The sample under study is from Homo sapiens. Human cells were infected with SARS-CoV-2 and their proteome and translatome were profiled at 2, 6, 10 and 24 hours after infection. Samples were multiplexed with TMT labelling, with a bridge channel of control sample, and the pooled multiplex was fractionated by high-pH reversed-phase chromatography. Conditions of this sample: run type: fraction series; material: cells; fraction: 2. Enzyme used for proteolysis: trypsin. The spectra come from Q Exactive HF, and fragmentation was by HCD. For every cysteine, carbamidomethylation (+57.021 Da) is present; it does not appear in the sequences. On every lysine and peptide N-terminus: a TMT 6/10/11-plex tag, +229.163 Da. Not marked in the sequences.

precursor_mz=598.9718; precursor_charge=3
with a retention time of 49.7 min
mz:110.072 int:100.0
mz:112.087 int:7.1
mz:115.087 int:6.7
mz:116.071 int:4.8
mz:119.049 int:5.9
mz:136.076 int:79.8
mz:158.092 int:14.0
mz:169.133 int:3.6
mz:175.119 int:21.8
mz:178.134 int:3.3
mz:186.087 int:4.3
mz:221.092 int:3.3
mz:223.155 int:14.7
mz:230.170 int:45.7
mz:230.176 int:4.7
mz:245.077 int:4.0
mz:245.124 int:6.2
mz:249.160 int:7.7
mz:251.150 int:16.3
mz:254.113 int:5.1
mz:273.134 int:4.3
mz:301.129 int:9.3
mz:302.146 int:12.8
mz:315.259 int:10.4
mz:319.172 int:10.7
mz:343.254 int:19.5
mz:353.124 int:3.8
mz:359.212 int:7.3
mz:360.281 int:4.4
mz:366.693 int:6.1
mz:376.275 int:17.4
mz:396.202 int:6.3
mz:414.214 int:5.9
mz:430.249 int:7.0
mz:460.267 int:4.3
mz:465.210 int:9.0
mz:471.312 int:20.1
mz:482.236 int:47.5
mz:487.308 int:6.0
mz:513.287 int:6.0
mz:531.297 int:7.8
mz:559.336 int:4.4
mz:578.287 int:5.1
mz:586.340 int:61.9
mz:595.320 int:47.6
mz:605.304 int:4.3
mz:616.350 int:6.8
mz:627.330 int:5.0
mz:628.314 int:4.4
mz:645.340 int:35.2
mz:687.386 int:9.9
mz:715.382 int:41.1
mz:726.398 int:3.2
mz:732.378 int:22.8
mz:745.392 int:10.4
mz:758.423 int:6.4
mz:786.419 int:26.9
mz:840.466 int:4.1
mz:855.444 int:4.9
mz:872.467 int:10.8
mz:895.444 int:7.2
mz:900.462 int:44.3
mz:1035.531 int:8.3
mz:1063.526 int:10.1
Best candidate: LQDEANYHLYGSR (0.99)
Mods: only the fixed ones; Molecular formula: C76[13C]4H120N21[15N]O25; Calculated mass: 1793.8900 Da; Precursor error: +2.0 ppm; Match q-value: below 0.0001; Protein: Receptor-interacting serine/threonine-protein kinase 1 (RIPK1, Q13546); Protein's organism: Homo sapiens
Ions assigned:
immonium H: 110.072
immonium Y: 136.076
b3: 586.340
y5: 595.320
y4: 482.236
cleaved tag: 230.170
b6: 900.462
b4: 715.382
b5: 786.419
y6: 732.378
y1: 175.119
b2: 471.312
b1: 343.254
int(HL): 251.150
int(HL-CO): 223.155
y1-NH3: 158.092
y3-NH3: 302.146
a6: 872.467
y3: 319.172
a1: 315.259
b7: 1063.526
a4: 687.386
int(YH): 301.129
y4-NH3: 465.210
a7: 1035.531
y7: 895.444
immonium R-NH3: 112.087
a5: 758.423
y2-NH3: 245.124
y6^2+: 366.693
int(YHL): 414.214
y5-NH3: 578.287
int(YH-CO): 273.134
int(AN): 186.087
int(DE): 245.077
int(YG): 221.092